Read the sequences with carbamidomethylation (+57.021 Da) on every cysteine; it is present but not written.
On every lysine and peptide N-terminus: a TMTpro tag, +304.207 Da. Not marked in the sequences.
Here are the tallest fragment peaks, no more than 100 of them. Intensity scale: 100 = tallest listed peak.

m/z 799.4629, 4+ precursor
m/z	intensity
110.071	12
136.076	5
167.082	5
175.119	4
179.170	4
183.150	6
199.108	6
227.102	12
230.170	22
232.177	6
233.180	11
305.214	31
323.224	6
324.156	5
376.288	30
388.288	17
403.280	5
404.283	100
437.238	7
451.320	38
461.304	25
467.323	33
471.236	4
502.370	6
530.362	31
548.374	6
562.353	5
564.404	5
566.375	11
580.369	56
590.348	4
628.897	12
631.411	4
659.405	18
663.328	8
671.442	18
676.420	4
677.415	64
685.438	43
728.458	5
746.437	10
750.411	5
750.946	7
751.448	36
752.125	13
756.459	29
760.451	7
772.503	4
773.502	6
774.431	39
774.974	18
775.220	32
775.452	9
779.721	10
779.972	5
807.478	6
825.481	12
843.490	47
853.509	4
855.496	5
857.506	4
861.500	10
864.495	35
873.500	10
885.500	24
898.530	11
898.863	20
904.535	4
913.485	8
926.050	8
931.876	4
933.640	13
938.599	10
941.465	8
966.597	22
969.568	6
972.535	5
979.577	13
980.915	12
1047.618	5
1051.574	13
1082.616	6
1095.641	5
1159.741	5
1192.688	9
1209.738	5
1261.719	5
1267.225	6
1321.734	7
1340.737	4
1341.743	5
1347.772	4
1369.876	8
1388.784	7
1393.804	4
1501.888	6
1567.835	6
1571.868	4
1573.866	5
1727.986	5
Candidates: {"VPKPEPIPEPKEPS(ph)PEK": "99%"}
Elemental formula: C119[13C]28H241N24[15N]8O42P
Calculated monoisotopic mass: 3193.8146 Da
Intensity explained: 63%
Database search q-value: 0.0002
From protein: Serine/arginine repetitive matrix protein 1 (SRRM1, Q8IYB3)
Location: 247-263
Species: Homo sapiens
Neutral mass: 3193.822 Da
Peak annotations: b1 = 404.283, y3 = 677.415, y2 = 580.369, y5-H3PO4 = 843.490, b7 2+ = 685.438, y1 = 451.320, y8-H3PO4 2+ = 751.448, y10-H3PO4 2+ = 864.495, b3 2+ = 467.323, parent-H3PO4 4+ isotope = 775.220, cleaved tag = 305.214, internal-PK = 530.362, a1 = 376.288, internal-PKPE = 756.459, internal-PEPKE = 885.500, internal-PKPEPI = 966.597, parent-H3PO4 4+ = 774.974, y3-H2O = 659.405, b3 = 933.640, b12 3+ = 752.125, internal-PE = 227.102, b6 2+ = 628.897, y4-H3PO4 = 746.437, b7 = 1369.876, y5 = 941.465, y10 2+ = 913.485, internal-PEPI = 437.238, y14-H3PO4 2+ = 1082.616, y12-H3PO4 2+ = 969.568, internal-PK-CO = 502.370, y8-H3PO4 = 1501.888, internal-PE-CO = 199.108, y10-H3PO4 = 1727.986, y2-H2O = 562.353, internal-PEP = 324.156, b5 = 1159.741, y6-H3PO4 = 972.535, y5 2+ = 471.236, internal-PKPEP = 853.509

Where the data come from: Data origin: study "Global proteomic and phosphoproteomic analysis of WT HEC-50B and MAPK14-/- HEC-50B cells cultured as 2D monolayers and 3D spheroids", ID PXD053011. The biological material was derived from Homo sapiens. Sample details: strain: HEC-50B; material: cells; time: 12 days culture; extract: phosphopeptides (Fe-NTA enrichment); mixed conditions: wild type and MAPK14 knockout, 2D monolayer and 3D spheroid; fraction: 4. Proteolytic enzyme: trypsin. Fragmentation: HCD; instrument: Orbitrap Exploris 480.